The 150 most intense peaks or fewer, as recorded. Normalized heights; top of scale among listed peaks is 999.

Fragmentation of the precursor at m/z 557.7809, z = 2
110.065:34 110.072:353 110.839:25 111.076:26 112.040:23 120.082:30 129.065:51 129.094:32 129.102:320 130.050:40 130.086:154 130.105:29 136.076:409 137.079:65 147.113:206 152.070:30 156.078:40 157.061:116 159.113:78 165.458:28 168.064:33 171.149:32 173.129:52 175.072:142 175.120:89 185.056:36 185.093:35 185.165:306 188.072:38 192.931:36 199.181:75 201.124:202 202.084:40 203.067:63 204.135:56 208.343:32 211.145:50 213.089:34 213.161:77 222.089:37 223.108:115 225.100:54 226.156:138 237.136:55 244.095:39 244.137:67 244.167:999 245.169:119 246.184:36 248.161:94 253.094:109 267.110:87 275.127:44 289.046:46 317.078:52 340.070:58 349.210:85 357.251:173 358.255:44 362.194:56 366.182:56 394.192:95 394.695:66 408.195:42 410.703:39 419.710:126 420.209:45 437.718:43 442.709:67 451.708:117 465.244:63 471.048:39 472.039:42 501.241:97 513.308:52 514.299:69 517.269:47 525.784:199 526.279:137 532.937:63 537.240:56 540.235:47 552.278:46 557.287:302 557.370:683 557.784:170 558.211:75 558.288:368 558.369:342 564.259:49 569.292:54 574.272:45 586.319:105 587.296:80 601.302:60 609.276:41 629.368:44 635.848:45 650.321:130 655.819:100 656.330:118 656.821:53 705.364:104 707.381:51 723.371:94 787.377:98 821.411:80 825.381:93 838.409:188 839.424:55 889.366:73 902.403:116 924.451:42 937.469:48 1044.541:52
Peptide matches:
- LVDHLENM(+15.99)K (0.99)
Modifications: oxidation on M8
Formula: C47H79N13O16S
Calculated monoisotopic mass: 1113.5488 Da
Error: -1.4 ppm
Explained intensity: 30%
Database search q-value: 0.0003
Protein match: ATP-dependent RNA helicase DDX47 (pths, Q9VIF6)
Position in protein: 190-198
Organism: Drosophila melanogaster
Neutral mass: 1113.547 Da
Stretches of unproven order: none
Peak annotations: Imm-H = 110.072, Imm-H M+1 = 111.076, y1-H2O = 129.102, y1-NH3 = 130.086, y1-H2O M+1 = 130.105, y1 = 147.113, a2 = 185.165, b2 = 213.161, y6-CH4SO^2 = 362.194, y6^2 = 394.192, y6^2 M+1 = 394.695, y3 = 408.195, y7-CH4SO^2 = 419.710, y7-CH4SO^2 M+1 = 420.209, y7-H2O^2 = 442.709, y7^2 = 451.708, b4 = 465.244, y8^2 = 501.241, prec-CH4SO^2 = 525.784, y4 = 537.240, prec^2 = 557.784, y5-CH4SO = 586.319, y5 = 650.321, b6 = 707.381, y6 = 787.377, b7 = 821.411, y7-CH4SO = 838.409, y7 = 902.403

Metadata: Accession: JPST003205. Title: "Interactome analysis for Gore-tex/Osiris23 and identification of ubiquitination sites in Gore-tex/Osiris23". The sample was obtained from Drosophila melanogaster. Conditions of this sample: strain: Schneider 2 (S2) cells; material: cultured cells; medium: Sf-900II serum-free medium. Digestion protease: trypsin.